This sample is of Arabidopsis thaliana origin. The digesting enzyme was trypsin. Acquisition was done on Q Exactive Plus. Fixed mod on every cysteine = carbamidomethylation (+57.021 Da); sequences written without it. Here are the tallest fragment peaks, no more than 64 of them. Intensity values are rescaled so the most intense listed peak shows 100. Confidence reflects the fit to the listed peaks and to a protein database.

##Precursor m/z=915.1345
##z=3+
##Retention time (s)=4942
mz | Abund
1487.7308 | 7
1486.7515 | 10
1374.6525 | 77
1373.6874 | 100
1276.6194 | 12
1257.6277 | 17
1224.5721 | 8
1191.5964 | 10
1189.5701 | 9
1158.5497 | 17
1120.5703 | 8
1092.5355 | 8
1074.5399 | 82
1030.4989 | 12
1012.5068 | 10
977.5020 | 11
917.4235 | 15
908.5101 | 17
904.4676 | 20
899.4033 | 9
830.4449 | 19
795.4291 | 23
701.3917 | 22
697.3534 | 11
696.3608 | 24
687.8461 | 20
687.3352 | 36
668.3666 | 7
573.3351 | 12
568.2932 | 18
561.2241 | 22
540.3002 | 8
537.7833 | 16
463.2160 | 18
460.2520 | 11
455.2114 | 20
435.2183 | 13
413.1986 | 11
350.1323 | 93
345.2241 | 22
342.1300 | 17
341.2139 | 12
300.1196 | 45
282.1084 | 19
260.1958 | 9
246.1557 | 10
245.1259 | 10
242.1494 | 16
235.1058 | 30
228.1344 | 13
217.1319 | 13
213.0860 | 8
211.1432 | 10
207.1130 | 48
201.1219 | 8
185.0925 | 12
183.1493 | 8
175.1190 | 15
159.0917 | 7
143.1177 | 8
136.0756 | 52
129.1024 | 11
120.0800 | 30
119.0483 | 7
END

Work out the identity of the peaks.
1373.6874 y12, 350.1323 b3, 1074.5399 y9, 207.1130 a2, 300.1196 internal PSD, 687.3352 y12++, 120.0800 immonium F, 235.1058 b2, 345.2241 y3, 701.3917 y6, 455.2114 internal LPDE, 282.1084 internal PSD-H2O, 830.4449 y7, 463.2160 b4, 568.2932 internal PDELL, 342.1300 internal PDE, 1158.5497 b10, 1257.6277 b11, 242.1494 internal LQ, 537.7833 y9++, 175.1190 y1, 917.4235 b8, 217.1319 internal PF-CO, 228.1344 internal QV, 185.0925 internal PS, 573.3351 y5, 1276.6194 y11, 1030.4989 b9, 977.5020 y8, 460.2520 y4, 245.1259 internal PF, 211.1432 internal LP, 1486.7515 y13, 246.1557 y2, 1012.5068 b9-H2O, 899.4033 b8-H2O, 1189.5701 y10, 183.1493 internal LP-CO, 213.0860 internal PD

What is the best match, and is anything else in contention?
SFDLPDELLQVLPSDPFEQLDVAR
How sure: confident, 99%
Next best: nothing close